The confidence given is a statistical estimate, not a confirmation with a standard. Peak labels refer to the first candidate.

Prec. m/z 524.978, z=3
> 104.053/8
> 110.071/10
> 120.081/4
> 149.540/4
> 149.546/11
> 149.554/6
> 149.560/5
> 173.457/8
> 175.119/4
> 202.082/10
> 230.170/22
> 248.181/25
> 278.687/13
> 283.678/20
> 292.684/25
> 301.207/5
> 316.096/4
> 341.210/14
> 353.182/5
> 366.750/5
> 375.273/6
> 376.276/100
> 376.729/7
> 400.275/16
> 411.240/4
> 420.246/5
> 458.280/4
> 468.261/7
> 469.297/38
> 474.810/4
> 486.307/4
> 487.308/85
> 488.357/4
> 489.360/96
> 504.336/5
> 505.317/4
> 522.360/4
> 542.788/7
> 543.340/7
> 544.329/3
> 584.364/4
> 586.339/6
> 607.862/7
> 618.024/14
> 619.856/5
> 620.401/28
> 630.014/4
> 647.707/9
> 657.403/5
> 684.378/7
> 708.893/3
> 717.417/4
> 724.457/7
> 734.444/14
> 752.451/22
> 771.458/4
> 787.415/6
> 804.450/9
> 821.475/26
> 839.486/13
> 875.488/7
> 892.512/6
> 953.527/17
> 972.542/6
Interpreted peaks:
| m/z | ion |
|---|---|
| 376.276 | y(1) |
| 489.360 | y(2) |
| 620.401 | y(3) |
| 734.444 | y(4) |
| 821.475 | y(5) |
| 411.240 | y(5)^2 |
| 892.512 | y(6) |
| 301.207 | b(1) |
| 400.275 | b(2) |
| 487.308 | b(3) |
| 584.364 | b(4) |
| 752.451 | b(6) |
| 839.486 | b(7) |
| 953.527 | b(8) |
| 717.417 | y(4)-NH3 |
| 804.450 | y(5)-NH3 |
| 875.488 | y(6)-NH3 |
| 972.542 | y(7)-NH3 |
| 469.297 | b(3)-H2O |
| 724.457 | a(6) |
| 202.082 | internal-SN |
| 353.182 | internal-SPPA |
| 104.053 | Imm-M |
| 230.170 | intact tag |
Possible sequences:
* [+229.1629]-AVSPPASNMLK[+229.1629] | 0.99
Mods: a TMT 6/10/11-plex tag on the N-terminus and a TMT 6/10/11-plex tag on K11 | Calculated mass: 1571.9111 Da | Explained intensity: 65% | Backbone bonds with an ion: 10 of 10 | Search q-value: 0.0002 | Neutral mass: 1571.912 Da

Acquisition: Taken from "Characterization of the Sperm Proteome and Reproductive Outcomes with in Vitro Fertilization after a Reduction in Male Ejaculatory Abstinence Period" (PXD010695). Organism of origin: Homo sapiens. Sample details: material: sperm from semen; clinical group: normal. Digested with trypsin. Instrument = Orbitrap Fusion; fragmentation = HCD.